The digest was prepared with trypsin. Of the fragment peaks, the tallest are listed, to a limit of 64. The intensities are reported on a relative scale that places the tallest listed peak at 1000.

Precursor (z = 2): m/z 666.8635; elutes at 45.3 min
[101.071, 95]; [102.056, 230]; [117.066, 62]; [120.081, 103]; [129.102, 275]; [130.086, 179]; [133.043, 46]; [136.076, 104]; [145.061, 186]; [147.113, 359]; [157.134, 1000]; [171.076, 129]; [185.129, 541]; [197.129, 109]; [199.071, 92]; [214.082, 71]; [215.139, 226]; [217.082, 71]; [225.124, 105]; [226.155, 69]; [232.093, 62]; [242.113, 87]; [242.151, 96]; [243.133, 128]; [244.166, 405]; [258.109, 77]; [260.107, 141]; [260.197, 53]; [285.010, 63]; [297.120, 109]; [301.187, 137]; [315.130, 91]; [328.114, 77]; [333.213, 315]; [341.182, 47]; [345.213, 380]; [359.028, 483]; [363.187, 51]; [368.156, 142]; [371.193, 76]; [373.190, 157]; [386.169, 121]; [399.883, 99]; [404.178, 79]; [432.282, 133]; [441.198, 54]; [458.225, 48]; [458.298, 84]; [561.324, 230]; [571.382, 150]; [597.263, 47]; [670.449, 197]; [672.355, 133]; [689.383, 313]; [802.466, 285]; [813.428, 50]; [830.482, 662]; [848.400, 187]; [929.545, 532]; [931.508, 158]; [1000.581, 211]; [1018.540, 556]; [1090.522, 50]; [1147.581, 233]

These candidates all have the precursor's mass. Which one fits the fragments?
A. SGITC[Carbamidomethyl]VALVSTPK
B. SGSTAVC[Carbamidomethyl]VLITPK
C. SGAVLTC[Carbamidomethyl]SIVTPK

SGSTAVC[Carbamidomethyl]VLITPK (B). Matching b and y ions: 4 for A, 12 for B and 5 for C.

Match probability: 99%
Peak assignments:
a2: 117.066
y1-18: 129.102
y1-17: 130.086
C(cam) immonium: 133.043
b2: 145.061
y1: 147.113
b3-18: 214.082
y2-18: 226.155
b3: 232.093
y2: 244.166
b4-18: 315.130
y3: 345.213
int(C[Carbamidomethyl]VL): 373.190
b5-18: 386.169
b5: 404.178
y4: 458.298
y5: 571.382
y6: 670.449
y7: 830.482
y8: 929.545
y9: 1000.581